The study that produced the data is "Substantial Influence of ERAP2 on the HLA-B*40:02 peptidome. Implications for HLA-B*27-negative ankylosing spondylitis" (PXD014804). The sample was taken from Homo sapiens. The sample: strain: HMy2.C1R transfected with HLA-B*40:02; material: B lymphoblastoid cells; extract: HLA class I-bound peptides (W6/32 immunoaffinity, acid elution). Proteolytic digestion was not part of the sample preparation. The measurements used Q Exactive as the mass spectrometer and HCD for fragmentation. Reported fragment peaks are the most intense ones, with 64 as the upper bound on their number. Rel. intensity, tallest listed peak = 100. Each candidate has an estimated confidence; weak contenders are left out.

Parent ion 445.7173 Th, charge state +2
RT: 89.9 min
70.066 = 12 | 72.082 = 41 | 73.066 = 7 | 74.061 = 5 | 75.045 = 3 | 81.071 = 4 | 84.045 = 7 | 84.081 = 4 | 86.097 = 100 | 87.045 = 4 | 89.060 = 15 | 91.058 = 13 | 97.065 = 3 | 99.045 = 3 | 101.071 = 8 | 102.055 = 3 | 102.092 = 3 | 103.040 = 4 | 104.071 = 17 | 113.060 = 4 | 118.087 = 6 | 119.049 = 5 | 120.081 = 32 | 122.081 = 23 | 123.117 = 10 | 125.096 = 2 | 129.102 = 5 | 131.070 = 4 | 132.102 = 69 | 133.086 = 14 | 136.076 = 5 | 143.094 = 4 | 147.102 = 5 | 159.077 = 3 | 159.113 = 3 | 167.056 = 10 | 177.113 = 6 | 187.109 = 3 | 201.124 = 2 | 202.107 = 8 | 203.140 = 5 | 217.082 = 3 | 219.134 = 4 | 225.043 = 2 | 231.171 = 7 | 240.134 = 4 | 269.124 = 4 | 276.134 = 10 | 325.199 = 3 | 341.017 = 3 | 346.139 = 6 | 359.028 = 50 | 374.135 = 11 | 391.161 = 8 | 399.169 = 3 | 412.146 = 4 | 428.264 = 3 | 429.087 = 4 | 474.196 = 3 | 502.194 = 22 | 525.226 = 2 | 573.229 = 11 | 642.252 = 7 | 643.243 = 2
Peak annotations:
86.097: L/I immonium
132.102: y1
72.082: V immonium
120.081: F immonium
502.194: b4
573.229: b5
374.135: b3
276.134: int(FQ)
391.161: int(DFQ)
101.071: Q immonium
84.045: a1
642.252: b6-H2O
231.171: y2
346.139: a3
474.196: a4
159.113: int(SV-CO)
187.109: int(SV)
159.077: int(AS)
643.243: b6-NH3
Leading candidate: (pyro)-QDFQASVL 0.98
PTMs: cyclisation to pyroglutamate on the N-terminus | Elemental formula: C40H59N9O14 | Calculated mass: 889.4181 Da | Order taken from the database: Q1-F3